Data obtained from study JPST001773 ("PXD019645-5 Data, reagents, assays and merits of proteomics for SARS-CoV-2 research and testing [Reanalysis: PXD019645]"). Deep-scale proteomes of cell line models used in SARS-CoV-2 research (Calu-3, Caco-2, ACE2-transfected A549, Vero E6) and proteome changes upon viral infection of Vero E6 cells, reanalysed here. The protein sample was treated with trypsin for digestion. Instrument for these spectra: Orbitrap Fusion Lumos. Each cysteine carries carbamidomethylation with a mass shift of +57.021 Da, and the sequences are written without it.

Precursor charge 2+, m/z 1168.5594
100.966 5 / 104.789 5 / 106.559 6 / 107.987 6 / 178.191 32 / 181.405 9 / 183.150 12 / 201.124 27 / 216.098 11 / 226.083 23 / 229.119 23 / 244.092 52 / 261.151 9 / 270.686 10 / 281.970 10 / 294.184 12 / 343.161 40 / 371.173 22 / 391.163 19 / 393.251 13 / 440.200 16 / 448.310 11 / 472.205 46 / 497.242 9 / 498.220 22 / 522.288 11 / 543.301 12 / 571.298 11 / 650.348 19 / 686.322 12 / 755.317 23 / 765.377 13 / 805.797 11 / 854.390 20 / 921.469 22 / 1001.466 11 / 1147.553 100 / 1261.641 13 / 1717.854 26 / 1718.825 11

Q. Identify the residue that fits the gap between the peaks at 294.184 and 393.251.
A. The two peaks differ by 99.067; this matches valine (V), residue mass 99.068.

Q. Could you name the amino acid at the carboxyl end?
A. Lysine (K).

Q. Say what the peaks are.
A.
201.124 → a(2)
216.098 → NE-CO internal
226.083 → NE-H2O internal
229.119 → b(2)
244.092 → NE internal
294.184 → y(2)
343.161 → b(3)
371.173 → PLC internal
391.163 → NEF internal
393.251 → y(3)
472.205 → b(4)
498.220 → PEGVD internal
522.288 → y(4)
650.348 → y(5)
765.377 → y(6)
921.469 → y(8)
1147.553 → y(10)
1717.854 → y(15)

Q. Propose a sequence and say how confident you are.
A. DINEFPLCSLPEGVDQEVFK
Reliability: 99%

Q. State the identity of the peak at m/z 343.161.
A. For m/z 343.161, the assignment is b(3): the first 3 residues (DIN), charge 1+.

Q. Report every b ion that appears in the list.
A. b2, b3 and b4.

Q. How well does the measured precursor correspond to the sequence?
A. Error 0.0 ppm vs. calculated m/z 1168.5594.